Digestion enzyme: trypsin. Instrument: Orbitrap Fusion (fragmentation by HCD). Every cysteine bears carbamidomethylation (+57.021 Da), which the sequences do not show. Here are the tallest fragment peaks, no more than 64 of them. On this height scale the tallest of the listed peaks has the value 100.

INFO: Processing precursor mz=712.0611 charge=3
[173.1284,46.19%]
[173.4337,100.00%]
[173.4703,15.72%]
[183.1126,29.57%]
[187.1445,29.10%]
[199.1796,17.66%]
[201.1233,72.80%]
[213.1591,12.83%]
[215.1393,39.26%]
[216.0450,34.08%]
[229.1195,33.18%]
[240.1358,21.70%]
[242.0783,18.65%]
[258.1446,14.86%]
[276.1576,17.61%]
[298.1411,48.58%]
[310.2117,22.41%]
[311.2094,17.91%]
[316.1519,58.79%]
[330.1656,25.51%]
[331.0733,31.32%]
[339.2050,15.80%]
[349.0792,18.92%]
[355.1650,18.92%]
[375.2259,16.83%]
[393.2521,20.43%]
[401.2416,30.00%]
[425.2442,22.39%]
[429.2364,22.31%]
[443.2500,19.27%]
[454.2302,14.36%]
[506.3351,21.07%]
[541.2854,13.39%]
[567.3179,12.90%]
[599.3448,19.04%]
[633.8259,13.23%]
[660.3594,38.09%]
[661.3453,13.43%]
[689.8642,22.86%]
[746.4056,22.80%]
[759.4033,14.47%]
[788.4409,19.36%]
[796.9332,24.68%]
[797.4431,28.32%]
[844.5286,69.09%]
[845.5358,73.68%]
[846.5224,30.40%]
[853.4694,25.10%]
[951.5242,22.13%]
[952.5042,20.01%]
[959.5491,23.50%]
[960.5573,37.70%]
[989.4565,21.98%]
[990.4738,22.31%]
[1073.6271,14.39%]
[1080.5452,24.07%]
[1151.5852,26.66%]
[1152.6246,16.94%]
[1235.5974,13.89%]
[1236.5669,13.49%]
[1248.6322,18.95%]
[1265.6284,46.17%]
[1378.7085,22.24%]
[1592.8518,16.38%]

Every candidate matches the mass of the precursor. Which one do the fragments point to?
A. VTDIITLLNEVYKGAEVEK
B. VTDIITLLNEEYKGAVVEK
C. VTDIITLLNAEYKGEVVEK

Which one? C, VTDIITLLNAEYKGEVVEK. b and y ions with a match: 13 for A, 13 for B and 17 for C.

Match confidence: almost certain
Fragment annotation: b2 = 201.1233 | b3 = 316.1519 | b3-H2O = 298.1411 | a2 = 173.1284 | y11 = 1265.6284 | y6 = 660.3594 | a4 = 401.2416 | b2-H2O = 183.1126 | y10 = 1151.5852 | int. TDI = 330.1656 | y15^2 = 853.4694 | y14^2 = 796.9332 | y9 = 1080.5452 | y12^2 = 689.8642 | y13^2 = 746.4056 | b4 = 429.2364 | y12 = 1378.7085 | y8 = 951.5242 | y7 = 788.4409 | int. TDII = 443.2500 | y11-NH3 = 1248.6322 | y2 = 276.1576 | y3 = 375.2259 | y14 = 1592.8518 | y2-H2O = 258.1446